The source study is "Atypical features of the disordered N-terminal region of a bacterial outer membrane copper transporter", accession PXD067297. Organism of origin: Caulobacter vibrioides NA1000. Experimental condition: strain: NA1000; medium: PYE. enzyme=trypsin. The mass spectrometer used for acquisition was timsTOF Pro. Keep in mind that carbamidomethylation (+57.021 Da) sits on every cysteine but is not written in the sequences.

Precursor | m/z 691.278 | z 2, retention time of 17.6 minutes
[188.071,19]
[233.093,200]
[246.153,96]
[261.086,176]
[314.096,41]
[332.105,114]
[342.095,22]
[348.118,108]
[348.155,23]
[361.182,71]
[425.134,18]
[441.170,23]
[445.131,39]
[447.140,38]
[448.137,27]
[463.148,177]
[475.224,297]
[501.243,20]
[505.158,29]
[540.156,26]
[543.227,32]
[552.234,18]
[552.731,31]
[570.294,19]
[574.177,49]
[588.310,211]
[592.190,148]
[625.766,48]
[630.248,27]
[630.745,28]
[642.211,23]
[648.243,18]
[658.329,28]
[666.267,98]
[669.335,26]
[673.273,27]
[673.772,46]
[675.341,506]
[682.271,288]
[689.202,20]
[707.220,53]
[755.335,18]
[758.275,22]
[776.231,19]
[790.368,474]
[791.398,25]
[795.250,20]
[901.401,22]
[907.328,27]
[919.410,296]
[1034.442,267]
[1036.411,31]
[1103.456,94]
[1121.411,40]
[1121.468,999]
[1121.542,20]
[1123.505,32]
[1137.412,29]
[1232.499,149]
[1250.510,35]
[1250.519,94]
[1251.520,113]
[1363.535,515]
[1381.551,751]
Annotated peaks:
- 1121.468: y10
- 1381.551: parent
- 675.341: y6
- 790.368: y7
- 475.224: y4
- 919.410: y8
- 682.271: parent-H2O^2
- 1034.442: y9
- 588.310: y5
- 233.093: a2
- 463.148: b4
- 261.086: b2
- 1232.499: y11-H2O
- 592.190: b5
- 348.118: b3
- 246.153: y2
- 1103.456: y10-H2O
- 361.182: y3
- 707.220: b6
- 574.177: b5-H2O
- 1250.510: y11
- 907.328: b8
- 901.401: y8-H2O
- 689.202: b6-H2O
- 570.294: y5-H2O
- 776.231: b7-H2O
- 552.234: y10-H2O^2
Candidate sequences: {"MESDEDSLNDAR": 0.99}
Modifications: none
Chemical formula: C52H84N16O26S
Intensity explained: 75%
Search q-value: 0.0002
Protein match: Peptide chain release factor 2 (prfB, B8GWM3)
Residues: 84-95
Protein's organism: Caulobacter vibrioides
Measured neutral mass: 1380.541 Da
Specificity: one end was not made by the enzyme
Stretches of unproven order: A11-R12